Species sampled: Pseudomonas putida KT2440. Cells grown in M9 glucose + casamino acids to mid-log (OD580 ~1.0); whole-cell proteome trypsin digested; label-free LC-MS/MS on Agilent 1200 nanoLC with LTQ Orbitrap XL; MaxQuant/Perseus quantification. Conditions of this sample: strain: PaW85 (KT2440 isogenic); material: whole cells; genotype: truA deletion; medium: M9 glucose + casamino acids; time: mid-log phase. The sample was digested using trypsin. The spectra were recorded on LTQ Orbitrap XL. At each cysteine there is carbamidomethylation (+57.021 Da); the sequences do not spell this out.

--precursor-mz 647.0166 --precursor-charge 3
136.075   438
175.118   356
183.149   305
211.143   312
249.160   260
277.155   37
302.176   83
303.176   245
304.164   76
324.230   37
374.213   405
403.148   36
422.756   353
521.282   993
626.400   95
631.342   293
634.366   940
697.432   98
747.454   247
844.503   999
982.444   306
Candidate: YLGFVASEDLPLLFAGAR
Confidence: high, 99%
Modifications: none
Chemical formula: C92H139N21O25
Calculated mass: 1938.0251 Da
Mass error: +1.5 ppm
Explained intensity: 92%
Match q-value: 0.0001
Source protein: Glycosyl transferase WbpY (wbpY, Q88LX6)
Protein's organism: Pseudomonas putida
Order taken from the database: Y1-L2, G3-D9, G16-A17
Assigned peaks:
imm. Y: 136.075
y1+: 175.118
int. LP-CO: 183.149
int. LP: 211.143
a2+: 249.160
b2+: 277.155
y3+: 303.176
int. GFV: 304.164
int. LPL: 324.230
y4+: 374.213
int. ASED: 403.148
y8++: 422.756
y5+: 521.282
y6+: 634.366
y7+: 747.454
y8+: 844.503
b9+: 982.444